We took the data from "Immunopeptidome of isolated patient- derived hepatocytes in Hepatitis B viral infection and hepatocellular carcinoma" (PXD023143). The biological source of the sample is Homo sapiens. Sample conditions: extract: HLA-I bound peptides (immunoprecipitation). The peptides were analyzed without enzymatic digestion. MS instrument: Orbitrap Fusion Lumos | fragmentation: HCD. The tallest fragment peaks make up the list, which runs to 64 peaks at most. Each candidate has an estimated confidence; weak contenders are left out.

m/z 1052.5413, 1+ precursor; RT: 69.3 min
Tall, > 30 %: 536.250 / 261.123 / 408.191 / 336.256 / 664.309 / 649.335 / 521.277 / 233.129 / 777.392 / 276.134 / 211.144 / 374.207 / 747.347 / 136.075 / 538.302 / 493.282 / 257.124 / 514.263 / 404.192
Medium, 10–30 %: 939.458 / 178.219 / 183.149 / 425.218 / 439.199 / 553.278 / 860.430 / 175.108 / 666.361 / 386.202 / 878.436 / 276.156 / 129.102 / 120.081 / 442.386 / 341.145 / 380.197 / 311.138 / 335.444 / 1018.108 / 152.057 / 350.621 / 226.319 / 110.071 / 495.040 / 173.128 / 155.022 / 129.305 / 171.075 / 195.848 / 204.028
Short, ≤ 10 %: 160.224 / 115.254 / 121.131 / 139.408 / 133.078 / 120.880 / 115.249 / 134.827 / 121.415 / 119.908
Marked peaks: int PYFQ 536.250 | int PYF 408.191 | int PYFQQ 664.309 | b5 649.335 | b4 521.277 | b6 777.392 | b2 211.144 | b3 374.207 | Y immonium 136.075 | a4 493.282 | y5-H2O 514.263 | int FQQ 404.192 | y8 939.458 | a2 183.149 | int YFQ 439.199 | b7-H2O 860.430 | y2 175.108 | y4-H2O 386.202 | b7 878.436 | y3 276.156 | F immonium 120.081
Assignment: IPYFQQTGV
Probability: 99%
Modified residues: none
Molecular formula: C50H73N11O14
Precursor mass error: +0.2 ppm
Share of listed intensity explained: 51%
Cleavages seen: 7 of 8
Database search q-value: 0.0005
Protein match: Phosphoglucomutase-1 (PGM1, P36871)